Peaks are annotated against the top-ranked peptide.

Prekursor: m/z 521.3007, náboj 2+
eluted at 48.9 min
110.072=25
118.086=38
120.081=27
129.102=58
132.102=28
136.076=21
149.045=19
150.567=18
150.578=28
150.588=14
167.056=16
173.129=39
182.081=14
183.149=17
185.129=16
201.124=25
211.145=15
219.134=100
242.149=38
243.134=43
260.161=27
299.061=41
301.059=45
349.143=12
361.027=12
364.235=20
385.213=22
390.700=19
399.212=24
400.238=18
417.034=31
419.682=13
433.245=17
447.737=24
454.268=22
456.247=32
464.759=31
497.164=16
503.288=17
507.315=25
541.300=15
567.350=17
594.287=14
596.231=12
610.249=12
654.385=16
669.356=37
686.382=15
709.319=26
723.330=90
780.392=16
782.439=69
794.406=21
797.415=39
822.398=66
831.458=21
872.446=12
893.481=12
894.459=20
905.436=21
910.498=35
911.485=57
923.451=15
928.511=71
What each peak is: 132.102 (y1); 183.149 (a2); 211.145 (b2); 242.149 (y2-H2O); 243.134 (y2-NH3); 260.161 (y2); 454.268 (b4); 456.247 (y8-NH3++); 464.759 (y8++); 541.300 (int(PKDIS)); 567.350 (b5); 654.385 (b6); 669.356 (int(PKDISQ)); 782.439 (b7); 831.458 (y7); 893.481 (b8-NH3); 910.498 (b8); 911.485 (y8-NH3); 928.511 (y8)
Rank 1: IPKDISQQI (prob. 98%)
PTMs: none
Theoretical neutral mass: 1040.5866 Da
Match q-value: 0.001
Protein match: Anoctamin-1 (ANO1, Q5XXA6)
Residues: 915-923
Species: Homo sapiens
Observed mass: 1040.587 Da
Residues whose order the peaks leave open: K3-D4
Further peaks fit a co-eluting peptide: ILHDDEVTV [z=2] - 118.086 (y1); 219.134 (y2); 364.235 (b3); 594.287 (b5); 723.330 (b6); 822.398 (b7); 923.451 (b8)

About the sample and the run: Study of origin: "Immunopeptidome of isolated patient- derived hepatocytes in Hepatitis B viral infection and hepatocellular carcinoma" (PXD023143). The sample material stems from Homo sapiens. Conditions of this sample: extract: HLA-I bound peptides (immunoprecipitation). No enzymatic digestion preceded the measurement of these peptides. The measurements used Orbitrap Fusion Lumos as the mass spectrometer and HCD for fragmentation.